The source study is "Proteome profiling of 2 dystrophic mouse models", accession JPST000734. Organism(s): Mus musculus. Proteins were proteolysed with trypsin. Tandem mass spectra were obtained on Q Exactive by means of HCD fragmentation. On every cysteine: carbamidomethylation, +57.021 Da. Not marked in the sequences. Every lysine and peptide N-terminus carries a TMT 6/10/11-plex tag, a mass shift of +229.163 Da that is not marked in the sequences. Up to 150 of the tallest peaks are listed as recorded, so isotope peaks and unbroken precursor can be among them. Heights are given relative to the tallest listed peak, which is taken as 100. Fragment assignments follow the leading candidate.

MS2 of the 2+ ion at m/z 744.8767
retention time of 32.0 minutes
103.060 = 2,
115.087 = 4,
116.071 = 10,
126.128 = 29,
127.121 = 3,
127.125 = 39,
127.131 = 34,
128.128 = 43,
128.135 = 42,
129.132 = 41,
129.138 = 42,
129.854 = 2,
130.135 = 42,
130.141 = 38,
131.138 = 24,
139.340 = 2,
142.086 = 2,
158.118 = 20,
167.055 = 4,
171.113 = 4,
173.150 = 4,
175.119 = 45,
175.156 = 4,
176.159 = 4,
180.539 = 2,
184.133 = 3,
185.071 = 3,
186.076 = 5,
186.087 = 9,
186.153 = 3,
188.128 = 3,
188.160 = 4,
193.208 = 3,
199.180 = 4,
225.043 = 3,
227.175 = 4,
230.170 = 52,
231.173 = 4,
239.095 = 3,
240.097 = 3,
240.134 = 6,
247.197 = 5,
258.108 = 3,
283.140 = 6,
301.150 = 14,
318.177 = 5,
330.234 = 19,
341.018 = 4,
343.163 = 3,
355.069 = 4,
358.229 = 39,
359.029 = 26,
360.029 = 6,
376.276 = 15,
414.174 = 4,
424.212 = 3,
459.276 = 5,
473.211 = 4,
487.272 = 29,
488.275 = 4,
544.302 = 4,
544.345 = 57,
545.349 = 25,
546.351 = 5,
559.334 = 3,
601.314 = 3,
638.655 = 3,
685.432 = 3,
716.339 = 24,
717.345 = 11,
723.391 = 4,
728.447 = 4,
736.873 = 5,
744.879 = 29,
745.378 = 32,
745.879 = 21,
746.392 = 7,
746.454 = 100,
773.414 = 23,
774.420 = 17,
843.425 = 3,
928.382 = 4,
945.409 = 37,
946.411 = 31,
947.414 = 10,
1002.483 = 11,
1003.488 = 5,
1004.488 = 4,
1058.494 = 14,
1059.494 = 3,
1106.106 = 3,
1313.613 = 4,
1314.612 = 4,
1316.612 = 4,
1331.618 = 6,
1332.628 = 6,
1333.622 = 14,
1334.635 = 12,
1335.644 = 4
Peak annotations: 126.128 reporter | 127.121 reporter | 127.125 reporter | 127.131 reporter | 128.128 reporter | 128.135 reporter | 129.132 reporter | 129.138 reporter | 130.135 reporter | 130.141 reporter | 131.138 reporter | 175.119 y1 | 199.180 int. LI-CO | 227.175 int. LI | 230.170 intact tag | 231.173 intact tag iso1 | 301.150 y2-NH3 | 318.177 y2 | 330.234 a1 | 343.163 int. NDL | 358.229 b1 | 459.276 a2 | 487.272 b2 | 488.275 b2 iso1 | 544.345 y4 | 545.349 y4 iso1 | 546.351 y4 iso2 | 601.314 b4 | 716.339 b5 | 717.345 b5 iso1 | 744.879 p++ | 745.378 p++ iso1 | 745.879 p++ iso2 | 773.414 y6 | 774.420 y6 iso1 | 928.382 b7-NH3 | 945.409 b7 | 946.411 b7 iso1 | 947.414 b7 iso2 | 1002.483 y9 | 1003.488 y9 iso1 | 1004.488 y9 iso2 | 1058.494 b8 | 1059.494 b8 iso1
Matches:
  QEGGDNDLIE[Methyl]R, probability 0.90
Chemical formula: C58[13C]4H102N17[15N]O24 | Precursor mass error: -2.0 ppm | Matched intensity: 72% | Bond coverage: 8 of 10 | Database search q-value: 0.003 | Residues whose order the peaks leave open: N6-D7